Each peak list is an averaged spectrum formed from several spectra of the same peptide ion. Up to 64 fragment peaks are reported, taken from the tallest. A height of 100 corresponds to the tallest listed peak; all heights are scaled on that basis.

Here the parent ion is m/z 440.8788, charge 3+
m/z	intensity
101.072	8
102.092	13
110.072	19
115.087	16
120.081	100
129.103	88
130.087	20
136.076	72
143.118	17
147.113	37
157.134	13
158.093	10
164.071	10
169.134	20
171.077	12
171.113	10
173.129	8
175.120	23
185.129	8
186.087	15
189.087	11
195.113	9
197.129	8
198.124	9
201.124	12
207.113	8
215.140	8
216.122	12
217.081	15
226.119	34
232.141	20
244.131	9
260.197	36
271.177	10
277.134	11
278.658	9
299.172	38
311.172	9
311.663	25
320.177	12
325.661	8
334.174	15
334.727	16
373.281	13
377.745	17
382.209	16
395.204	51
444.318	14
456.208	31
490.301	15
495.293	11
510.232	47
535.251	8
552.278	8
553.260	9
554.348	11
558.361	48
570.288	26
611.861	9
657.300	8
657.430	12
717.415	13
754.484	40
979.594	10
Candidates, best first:
  YKDLGSFDYGR [99%]
Mods: none | Elemental formula: C60H85N15O19 | Share of listed intensity explained: 26% | Bonds covered: 5 of 10 | Source protein: Outer membrane porin PhoE (phoE, P02932) | Location: 104-114 | Species: Escherichia coli | Residues whose order the peaks leave open: Y1-S6
Fragment matches: y_1 175.120, y_2 232.141, y_3 395.204, y_4 510.232, y_5 657.300, y_1-NH3 158.093, imm F 120.081, imm Y 136.076

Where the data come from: Sample from Escherichia coli. The spectra were recorded with HCD fragmentation.